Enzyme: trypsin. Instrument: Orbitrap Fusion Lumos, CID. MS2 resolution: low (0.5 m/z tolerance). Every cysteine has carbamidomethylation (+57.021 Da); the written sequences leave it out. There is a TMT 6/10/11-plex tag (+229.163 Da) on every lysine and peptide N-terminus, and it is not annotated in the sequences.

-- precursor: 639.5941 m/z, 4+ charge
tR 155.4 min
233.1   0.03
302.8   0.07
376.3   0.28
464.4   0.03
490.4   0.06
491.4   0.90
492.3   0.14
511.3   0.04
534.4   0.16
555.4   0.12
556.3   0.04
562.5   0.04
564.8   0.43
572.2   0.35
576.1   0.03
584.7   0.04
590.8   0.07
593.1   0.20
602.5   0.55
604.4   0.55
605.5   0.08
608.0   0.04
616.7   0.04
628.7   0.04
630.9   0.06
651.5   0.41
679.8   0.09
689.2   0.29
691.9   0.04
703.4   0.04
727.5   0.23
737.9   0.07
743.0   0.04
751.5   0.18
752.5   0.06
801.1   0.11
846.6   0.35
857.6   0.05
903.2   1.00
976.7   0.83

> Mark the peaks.
376.3 y1 +K, 491.4 y2 +D, 604.4 y3 +I, 302.8 y3++, 751.5 y4 +F, 737.9 b10++, 846.6 b12++ +GC, 564.8 b12+++, 903.2 b13++ +L, 602.5 b13+++, 976.7 b14++ +F, 651.5 b14+++, 689.2 b15+++ +I, 727.5 b16+++ +D, 492.3 y2 iso1, 752.5 y4 iso1

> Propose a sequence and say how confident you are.
IIQHEMDHLQGCLFIDK
Posterior probability: 0.99
Alternatives: none

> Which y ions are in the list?
y1, y2, y3 and y4.

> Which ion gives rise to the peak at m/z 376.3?
What appears at m/z 376.3 is y1, namely the last residue (K), charge 1+.

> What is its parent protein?
Peptide deformylase, mitochondrial (PDF, Q9HBH1), residues 211 to 227.